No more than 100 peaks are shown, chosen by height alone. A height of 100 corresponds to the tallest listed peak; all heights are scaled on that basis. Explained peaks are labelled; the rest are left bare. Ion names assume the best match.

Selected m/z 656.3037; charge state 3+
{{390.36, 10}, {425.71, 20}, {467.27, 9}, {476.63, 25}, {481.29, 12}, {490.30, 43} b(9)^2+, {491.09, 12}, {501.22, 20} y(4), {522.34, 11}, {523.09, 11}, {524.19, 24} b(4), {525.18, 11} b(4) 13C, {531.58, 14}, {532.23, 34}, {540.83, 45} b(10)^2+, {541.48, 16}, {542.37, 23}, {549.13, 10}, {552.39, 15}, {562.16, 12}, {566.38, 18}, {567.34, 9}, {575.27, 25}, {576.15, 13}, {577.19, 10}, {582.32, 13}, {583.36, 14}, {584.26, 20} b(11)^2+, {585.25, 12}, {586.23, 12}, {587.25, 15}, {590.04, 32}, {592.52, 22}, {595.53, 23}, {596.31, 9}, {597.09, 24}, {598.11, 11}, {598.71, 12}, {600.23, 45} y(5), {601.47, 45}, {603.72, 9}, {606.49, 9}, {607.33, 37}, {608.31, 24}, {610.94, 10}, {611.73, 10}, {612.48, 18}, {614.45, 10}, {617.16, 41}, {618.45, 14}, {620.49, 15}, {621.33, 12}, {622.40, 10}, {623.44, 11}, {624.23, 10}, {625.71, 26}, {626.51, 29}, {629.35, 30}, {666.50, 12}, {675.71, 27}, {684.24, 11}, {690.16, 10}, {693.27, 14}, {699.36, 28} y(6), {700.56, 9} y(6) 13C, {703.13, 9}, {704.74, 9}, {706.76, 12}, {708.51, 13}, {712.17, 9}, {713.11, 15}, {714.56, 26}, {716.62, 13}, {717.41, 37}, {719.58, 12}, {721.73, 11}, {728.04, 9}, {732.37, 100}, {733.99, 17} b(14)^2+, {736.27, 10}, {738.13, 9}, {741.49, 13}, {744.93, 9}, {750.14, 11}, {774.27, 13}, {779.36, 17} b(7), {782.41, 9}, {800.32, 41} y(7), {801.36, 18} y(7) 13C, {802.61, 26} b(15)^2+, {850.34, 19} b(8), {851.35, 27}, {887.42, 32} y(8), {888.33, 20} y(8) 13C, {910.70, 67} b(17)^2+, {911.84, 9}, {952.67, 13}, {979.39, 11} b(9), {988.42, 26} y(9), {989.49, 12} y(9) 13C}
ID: [+42.0106]-SHKEPSAAETSTVVHSEE, probability 99%
Formula: C81H127N23O34
Precursor mass error: -1.2 ppm
Backbone bonds with an ion: 11 of 17
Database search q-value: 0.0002
Protein match: Uncharacterized HTH La-type RNA-binding protein C1527.03 (SPAC1527.03, Q9P6K0)
Protein positions: 2-19
Organism: Schizosaccharomyces pombe
Neutral mass: 1965.889 Da
Stretches of unproven order: S1-E4, P5-A7, S16-E17

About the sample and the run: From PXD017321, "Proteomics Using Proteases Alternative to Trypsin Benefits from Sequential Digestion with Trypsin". Sample origin: Schizosaccharomyces pombe OY26. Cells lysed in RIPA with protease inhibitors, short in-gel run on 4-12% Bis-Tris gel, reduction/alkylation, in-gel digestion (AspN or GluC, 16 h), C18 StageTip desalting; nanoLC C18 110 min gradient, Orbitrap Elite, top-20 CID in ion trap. Enzyme: Asp-N. Recorded with CID fragmentation (instrument: LTQ Orbitrap Elite). Low-resolution MS/MS; allow 0.5 m/z on fragment masses.